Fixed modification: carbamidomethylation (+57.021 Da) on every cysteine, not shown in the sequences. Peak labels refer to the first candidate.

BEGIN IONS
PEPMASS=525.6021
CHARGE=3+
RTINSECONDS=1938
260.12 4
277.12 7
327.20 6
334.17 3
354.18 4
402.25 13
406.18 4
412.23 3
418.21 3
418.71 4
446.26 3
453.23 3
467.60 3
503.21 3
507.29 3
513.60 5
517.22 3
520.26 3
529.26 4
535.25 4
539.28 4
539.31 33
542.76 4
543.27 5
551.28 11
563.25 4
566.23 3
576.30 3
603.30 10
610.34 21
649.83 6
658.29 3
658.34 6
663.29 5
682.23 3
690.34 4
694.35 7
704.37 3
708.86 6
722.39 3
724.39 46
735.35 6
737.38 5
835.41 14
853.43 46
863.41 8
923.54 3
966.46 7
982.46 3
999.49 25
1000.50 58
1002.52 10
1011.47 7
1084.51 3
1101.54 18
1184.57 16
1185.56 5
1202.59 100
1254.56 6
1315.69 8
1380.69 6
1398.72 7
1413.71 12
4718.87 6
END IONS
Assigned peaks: {"y3 +NLR": 402.25, "y4 +H": 539.31, "y5 +A": 610.34, "y6 +N": 724.39, "y7 +E": 853.43, "y8 +F": 1000.50, "y9 +T": 1101.54, "y9++": 551.28, "y10 +T": 1202.59, "y11 +I": 1315.69, "y11++": 658.34, "y12++ +T": 708.86, "y13++ +G": 737.38, "b3 +TGT": 260.12, "y6-NH3++": 354.18, "y7-H2O": 835.41, "y7-H2O++": 418.21, "y7-NH3++": 418.71, "y9-NH3": 1084.51, "y9-NH3++": 542.76, "y10-H2O": 1184.57, "y10-NH3": 1185.56, "y11-NH3++": 649.83, "y12-H2O": 1398.72, "b7-H2O": 704.37, "int FE": 277.12, "y9-NH3++ M+1": 543.27}
Leading candidate: TGTITTFENAHNLR
Est. probability: 99%
Not ruled out: n/a
Modified residues: none | Calculated mass: 1573.7849 Da | Precursor mass error: -0.3 ppm | Intensity explained: 69% | Cleavages seen: 11 of 13 | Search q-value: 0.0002 | Observed mass: 1573.784 Da

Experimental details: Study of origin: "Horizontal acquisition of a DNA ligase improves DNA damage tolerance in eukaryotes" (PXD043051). Sample organism: Adineta vaga. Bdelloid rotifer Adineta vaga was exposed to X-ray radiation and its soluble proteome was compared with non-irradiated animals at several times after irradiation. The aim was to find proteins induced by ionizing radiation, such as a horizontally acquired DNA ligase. Proteolysis: trypsin. Analysis was carried out on timsTOF Pro.